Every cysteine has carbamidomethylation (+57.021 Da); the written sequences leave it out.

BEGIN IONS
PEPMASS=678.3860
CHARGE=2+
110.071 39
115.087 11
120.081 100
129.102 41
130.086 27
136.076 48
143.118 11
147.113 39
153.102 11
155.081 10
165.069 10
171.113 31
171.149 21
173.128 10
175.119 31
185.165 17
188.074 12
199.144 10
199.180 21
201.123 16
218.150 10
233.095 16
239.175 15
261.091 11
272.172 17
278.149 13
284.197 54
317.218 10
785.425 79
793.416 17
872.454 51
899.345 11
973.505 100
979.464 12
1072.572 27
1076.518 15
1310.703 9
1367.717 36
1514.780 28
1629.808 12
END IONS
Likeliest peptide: IGLVTSPLNTQGR, 99%
Modifications: none | Molecular formula: C58H102N18O19 | Mass error: +0.4 ppm | Share of listed intensity explained: 37% | Observed mass: 1354.757 Da | Order not shown by the fragments: I1-G2, P7-G12
Marked peaks:
- 143.118: a2
- 153.102: b2-H2O
- 171.113: b2
- 175.119: y1
- 284.197: b3
- 785.425: y7
- 872.454: y8
- 973.505: y9
- 1072.572: y10

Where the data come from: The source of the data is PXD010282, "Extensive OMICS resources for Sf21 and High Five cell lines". Species listed for the study: Spodoptera frugiperda and Trichoplusia ni. Sample conditions: strain: Sf21; material: cells; extract: tryptic peptides, high pH reversed-phase prefractionated; method: MaxQuant Andromeda peak list, HCD FTMS. Peptides were produced with trypsin as the protease. Note that fragments of known charge are reported as if singly charged.